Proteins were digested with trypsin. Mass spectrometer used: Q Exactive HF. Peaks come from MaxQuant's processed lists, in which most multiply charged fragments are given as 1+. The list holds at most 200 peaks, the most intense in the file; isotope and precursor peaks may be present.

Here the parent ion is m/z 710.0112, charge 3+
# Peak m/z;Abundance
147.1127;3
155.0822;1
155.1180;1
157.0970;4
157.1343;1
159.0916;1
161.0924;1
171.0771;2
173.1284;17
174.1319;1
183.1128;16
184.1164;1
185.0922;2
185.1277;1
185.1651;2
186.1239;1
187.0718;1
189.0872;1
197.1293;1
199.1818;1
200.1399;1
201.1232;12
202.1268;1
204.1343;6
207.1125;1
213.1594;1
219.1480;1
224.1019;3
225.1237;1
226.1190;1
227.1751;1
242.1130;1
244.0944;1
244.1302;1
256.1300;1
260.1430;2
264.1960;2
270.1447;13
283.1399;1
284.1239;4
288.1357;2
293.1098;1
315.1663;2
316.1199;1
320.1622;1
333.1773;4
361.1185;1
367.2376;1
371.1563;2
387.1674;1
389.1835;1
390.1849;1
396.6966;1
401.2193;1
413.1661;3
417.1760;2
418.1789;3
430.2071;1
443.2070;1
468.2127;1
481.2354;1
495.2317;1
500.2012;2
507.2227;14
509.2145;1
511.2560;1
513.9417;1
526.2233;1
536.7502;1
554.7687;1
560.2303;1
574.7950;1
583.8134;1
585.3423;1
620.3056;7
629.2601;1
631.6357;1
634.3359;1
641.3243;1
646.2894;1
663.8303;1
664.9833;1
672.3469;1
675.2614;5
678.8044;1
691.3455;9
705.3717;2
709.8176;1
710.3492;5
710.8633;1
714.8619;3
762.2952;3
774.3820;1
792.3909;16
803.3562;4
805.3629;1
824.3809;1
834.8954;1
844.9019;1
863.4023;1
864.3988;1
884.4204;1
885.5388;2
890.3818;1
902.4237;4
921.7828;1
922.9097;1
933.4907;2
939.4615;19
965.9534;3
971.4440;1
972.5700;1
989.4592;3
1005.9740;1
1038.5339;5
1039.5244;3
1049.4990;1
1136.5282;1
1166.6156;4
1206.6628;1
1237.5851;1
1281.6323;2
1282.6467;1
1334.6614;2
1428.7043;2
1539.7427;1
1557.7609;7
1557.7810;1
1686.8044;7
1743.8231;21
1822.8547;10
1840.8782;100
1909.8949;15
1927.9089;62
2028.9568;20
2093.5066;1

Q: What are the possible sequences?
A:
* VTSPGEEFDKVFTAIC(pam)EGK, probability 90%

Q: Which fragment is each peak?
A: y1 147.11; y2 204.13; y3 333.18; y4 507.22; y5 620.31; y6 691.35; y7 792.39; y7^2+ 396.70; y8 939.46; y9 1038.53; y10 1166.62; y10^2+ 583.81; y11^2+ 641.32; y12^2+ 714.86; y13 1557.76; y14 1686.80; y15 1743.82; y16 1840.88; y17 1927.91; y18 2028.96; b2 201.12; y2-H2O 186.12; y3-H2O 315.17; y7-H2O 774.38; y9-NH3^2+ 511.26; y13-H2O 1539.74; y14-H2O^2+ 834.90; y15-H2O^2+ 863.40; y16-H2O 1822.85; y17-H2O 1909.89; y18-H2O^2+ 1005.97; b2-H2O 183.11; b3-H2O 270.14; b10-H2O^2+ 536.75; a2 173.13; int PG 155.08; int SP-CO 157.10; int AI-CO 157.13; int TS-CO 161.09; int TS-H2O 171.08; int SP 185.09; int AI 185.13; int GE 187.07; int TS 189.09; int SPG-H2O 224.10; int SPG 242.11; int DK 244.13; int IC(pam)-CO 260.14; int PGE 284.12; int IC(pam) 288.14; int FTA 320.16; int C(pam)EG 361.12; int SPGE 371.16; int PGEE 413.17; int PGEEF 560.23; int PGEEFD 675.26; a2 isotope 174.13; b2-H2O isotope 184.12; b2 isotope 202.13

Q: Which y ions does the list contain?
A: y1, y2, y3, y4, y5, y6, y7, y8, y9, y10, y11, y12, y13, y14, y15, y16, y17 and y18.